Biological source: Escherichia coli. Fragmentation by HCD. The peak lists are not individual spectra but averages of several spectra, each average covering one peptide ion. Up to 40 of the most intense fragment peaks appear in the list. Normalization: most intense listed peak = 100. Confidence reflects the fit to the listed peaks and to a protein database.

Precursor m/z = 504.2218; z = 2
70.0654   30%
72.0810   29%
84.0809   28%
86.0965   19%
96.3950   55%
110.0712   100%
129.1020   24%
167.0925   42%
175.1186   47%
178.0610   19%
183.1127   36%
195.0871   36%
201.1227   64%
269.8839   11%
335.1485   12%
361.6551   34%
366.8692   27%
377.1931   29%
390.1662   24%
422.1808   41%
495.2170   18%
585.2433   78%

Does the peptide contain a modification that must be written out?
Modified: yes (carbamidomethylation on C7).

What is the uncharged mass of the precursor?
1006.429 Da, from (m/z − 1.00728) × 2.

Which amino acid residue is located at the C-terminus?
Arginine [R].

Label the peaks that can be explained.
* 175.1186 = y1+ +R
* 335.1485 = y2+ +C[+57.0215]
* 422.1808 = y3+ +S
* 585.2433 = y4+ +Y
* 361.6551 = y5++ +H
* 390.1662 = y6++ +G
* 201.1227 = a2+
* 495.2170 = precursor-H2O++
* 167.0925 = internal-GH-CO
* 195.0871 = internal-GH
* 72.0810 = imm(V)
* 110.0712 = imm(H)

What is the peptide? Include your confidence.
EVGHYSC[+57.0215]R
Assignment confidence: firm, 99%
Lower-ranked matches: nothing close

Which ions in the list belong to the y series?
y1, y2, y3, y4, y5 and y6.

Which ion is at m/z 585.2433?
The peak at m/z 585.2433 belongs to y4+, i.e. the last 4 residues (YSCR), charge 1+.

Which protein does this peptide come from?
Formate dehydrogenase H (fdhF, P07658), residues 582 to 589.